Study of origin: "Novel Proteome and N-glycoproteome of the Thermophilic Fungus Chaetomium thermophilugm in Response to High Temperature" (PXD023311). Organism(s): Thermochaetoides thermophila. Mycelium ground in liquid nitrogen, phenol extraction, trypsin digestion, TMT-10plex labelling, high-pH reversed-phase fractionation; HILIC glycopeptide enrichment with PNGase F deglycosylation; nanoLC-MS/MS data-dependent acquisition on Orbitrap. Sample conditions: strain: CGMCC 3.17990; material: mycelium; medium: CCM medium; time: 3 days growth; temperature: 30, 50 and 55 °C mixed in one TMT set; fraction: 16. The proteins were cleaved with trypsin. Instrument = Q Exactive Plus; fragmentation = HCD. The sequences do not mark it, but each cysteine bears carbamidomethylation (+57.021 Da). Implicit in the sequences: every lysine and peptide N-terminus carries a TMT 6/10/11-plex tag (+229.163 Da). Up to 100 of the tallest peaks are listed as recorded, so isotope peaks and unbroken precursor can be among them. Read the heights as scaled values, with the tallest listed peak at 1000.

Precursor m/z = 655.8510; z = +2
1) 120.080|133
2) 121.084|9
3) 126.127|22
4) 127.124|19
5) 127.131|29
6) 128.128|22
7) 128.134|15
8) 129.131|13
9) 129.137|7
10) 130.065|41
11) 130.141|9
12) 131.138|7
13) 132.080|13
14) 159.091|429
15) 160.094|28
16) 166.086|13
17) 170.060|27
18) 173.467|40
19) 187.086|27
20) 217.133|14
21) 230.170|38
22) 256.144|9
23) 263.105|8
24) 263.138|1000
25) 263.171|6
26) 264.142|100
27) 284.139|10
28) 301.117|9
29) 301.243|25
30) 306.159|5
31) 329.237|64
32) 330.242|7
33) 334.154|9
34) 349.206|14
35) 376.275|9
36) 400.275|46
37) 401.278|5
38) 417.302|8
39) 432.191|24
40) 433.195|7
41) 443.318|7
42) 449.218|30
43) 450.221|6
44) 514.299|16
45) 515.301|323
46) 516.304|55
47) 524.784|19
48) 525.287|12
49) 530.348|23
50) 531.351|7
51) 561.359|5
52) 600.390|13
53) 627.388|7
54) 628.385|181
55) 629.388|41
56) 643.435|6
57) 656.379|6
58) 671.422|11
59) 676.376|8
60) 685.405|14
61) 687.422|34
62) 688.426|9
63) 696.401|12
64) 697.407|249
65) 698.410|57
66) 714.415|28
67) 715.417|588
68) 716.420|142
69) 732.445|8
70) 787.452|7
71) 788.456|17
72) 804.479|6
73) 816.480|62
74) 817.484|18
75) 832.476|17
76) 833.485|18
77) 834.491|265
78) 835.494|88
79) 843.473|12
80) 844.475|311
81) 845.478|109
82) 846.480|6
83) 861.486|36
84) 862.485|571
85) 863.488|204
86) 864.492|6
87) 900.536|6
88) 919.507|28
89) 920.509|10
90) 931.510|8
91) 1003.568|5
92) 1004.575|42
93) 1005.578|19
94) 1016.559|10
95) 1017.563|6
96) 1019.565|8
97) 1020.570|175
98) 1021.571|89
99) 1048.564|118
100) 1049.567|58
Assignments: y1 = 166.086; y2 = 263.138; y3 = 449.218; b1 = 329.237; b2 = 400.275; b3 = 515.301; b4 = 628.385; b5 = 715.417; b6 = 862.485; b7 = 1048.564; b5-H2O = 697.407; b6-H2O = 844.475; a1 = 301.243; a4 = 600.390; a5 = 687.422; a6 = 834.491; a7 = 1020.570; int. WP-CO = 256.144; int. WP = 284.139; int. FW-CO = 306.159; int. FW = 334.154; imm. F = 120.080; imm. W = 159.091; intact tag = 230.170; tag reporter = 126.127; tag reporter = 127.124; tag reporter = 127.131; tag reporter = 128.128; tag reporter = 128.134; tag reporter = 129.131; tag reporter = 129.137; tag reporter = 130.141; tag reporter = 131.138; imm. F isotope = 121.084; imm. W isotope = 160.094; y2 isotope = 264.142; b1 isotope = 330.242; b2 isotope = 401.278; y3 isotope = 450.221; b3 isotope = 516.304; b4 isotope = 629.388; a5 isotope = 688.426; b5-H2O isotope = 698.410; b5 isotope = 716.420; a6 isotope = 835.494; b6-H2O isotope = 845.478; b6-H2O 2nd isotope = 846.480; b6 isotope = 863.488; b6 2nd isotope = 864.492; a7 isotope = 1021.571; b7 isotope = 1049.567
Assignment: VADISFWPF (confidence 0.99)
Mods: only the fixed ones
Formula: C63[13C]4H92N11[15N]O15
Monoisotopic mass: 1309.6910 Da
Intensity explained: 88%
Cleavages seen: 8 of 8
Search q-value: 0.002
Protein match: Uncharacterized protein (CTHT_0048040, G0SAW6)
Residues: 603-611
Taxon: Chaetomium thermophilum
Precursor neutral mass: 1309.687 Da
Termini: one end was not made by the enzyme
Stretches of unproven order: none